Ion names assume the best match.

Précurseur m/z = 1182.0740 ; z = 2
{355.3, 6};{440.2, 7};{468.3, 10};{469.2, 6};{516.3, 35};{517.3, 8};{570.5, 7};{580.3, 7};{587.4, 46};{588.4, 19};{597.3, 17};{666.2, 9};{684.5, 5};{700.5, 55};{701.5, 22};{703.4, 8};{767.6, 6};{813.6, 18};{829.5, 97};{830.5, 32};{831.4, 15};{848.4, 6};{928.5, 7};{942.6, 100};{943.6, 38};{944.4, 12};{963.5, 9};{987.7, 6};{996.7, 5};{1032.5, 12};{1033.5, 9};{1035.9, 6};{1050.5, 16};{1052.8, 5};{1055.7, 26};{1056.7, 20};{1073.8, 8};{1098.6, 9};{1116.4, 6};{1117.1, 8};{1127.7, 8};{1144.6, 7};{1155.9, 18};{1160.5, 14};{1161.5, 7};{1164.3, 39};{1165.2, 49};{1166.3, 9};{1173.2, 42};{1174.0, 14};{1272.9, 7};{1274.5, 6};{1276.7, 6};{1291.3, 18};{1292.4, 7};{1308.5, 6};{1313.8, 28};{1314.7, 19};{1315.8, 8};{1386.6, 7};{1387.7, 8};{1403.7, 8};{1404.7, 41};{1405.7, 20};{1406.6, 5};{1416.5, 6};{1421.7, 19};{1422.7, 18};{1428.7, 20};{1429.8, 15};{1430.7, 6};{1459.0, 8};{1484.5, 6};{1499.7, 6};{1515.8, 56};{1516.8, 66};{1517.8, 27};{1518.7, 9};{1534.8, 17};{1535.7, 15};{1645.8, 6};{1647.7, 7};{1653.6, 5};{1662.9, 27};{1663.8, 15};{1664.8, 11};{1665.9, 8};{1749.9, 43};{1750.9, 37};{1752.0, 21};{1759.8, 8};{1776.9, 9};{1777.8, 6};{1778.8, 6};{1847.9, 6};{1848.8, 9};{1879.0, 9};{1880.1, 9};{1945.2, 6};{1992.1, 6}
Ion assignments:
y4	516.3
y5 +A	587.4
y6 +L	700.5
y7 +E	829.5
y8 +I	942.6
y9 +I	1055.7
y11 +EE	1313.8
y12 +D	1428.7
y13 +S	1515.8
y14 +F	1662.9
y15 +S	1749.9
y16 +E	1879.0
y17 +L	1992.1
y17 2+	996.7
b7	848.4
b9 +SD	1050.5
b11 +EE	1308.5
b12 +I	1421.7
b13 +I	1534.8
b15 +EL	1776.9
b16 +A	1847.9
y5-NH3	570.5
b3-NH3	355.3
b4-NH3	468.3
b5-NH3	597.3
b6-NH3	684.5
b9-H2O	1032.5
b12-H2O	1403.7
b13-H2O	1516.8
b15-NH3	1759.8
precursor-H2O 2+	1173.2
y4 13C	517.3
y5 13C	588.4
y7 13C	830.5
y8 13C	943.6
y9 13C	1056.7
y11 13C	1314.7
b12 13C	1422.7
y12 13C	1429.8
b13-H2O 13C	1517.8
b13 13C	1535.7
y15 13C	1750.9
b15 13C	1777.8
y16 13C	1880.1
Plausible peptides:
1. QENLESFSDEEIIELANNLR [high]
Modifications: none; Theoretical neutral mass: 2362.1288 Da; Cleavages seen: 13 of 19; Observed mass: 2362.133 Da; Order not shown by the fragments: Q1-N3, N17-R20

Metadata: The study's record names Bathymodiolus thermophilus and Bathymodiolus azoricus. Recorded for this sample: material: gill tissue. Proteolytic enzyme: trypsin. Fragment tolerance: 0.5 m/z.